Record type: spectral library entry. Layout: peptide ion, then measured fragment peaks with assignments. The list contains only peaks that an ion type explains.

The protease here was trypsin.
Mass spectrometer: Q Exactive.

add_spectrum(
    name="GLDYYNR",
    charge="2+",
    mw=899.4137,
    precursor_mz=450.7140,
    moz=np.array([136.075,143.117,158.092,171.112,175.118,229.119,435.197,598.261,615.288,730.315]),
    I=np.array([0.13,1.00,0.02,0.23,0.13,0.02,0.03,0.01,0.27,0.18]),
    annotation=["imm. Y","a2+","y1-NH3+","b2+","y1+","internal LD","y3-NH3+","y4-NH3+","y4+","y5+"]
)
Posterior probability: 90%

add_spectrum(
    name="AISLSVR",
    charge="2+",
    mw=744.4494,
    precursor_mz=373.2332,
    moz=np.array([157.133,158.092,159.112,173.128,175.118,185.128,187.107,201.123,344.194,361.219,474.302,543.324,561.334]),
    I=np.array([0.98,0.03,0.02,0.07,0.15,0.17,0.03,0.05,0.02,0.08,0.07,0.03,1.00]),
    annotation=["a2+","y1-NH3+","internal SV-CO","internal IS-CO","y1+","b2+","internal SV","internal IS","y3-NH3+","y3+","y4+","y5-H2O+","y5+"]
)
Posterior probability: 98%

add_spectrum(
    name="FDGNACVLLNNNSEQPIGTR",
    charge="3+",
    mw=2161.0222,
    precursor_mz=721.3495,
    moz=np.array([101.071,120.081,175.118,199.180,227.175,229.093,235.106,333.188,446.272,543.324,671.383,800.428,820.362,887.454,1001.499,1115.532,1212.560,1229.580]),
    I=np.array([0.07,0.50,0.18,0.63,0.25,0.06,0.06,0.18,0.10,1.00,0.17,0.16,0.06,0.28,0.12,0.08,0.06,0.07]),
    annotation=["imm. Q","imm. F","y1+","internal LL-CO","internal LL","internal NN","a2+","y3+","y4+","y5+","y6+","y7+","b8+","y8+","y9+","y10+","y11-NH3+","y11+"]
)
Posterior probability: 99%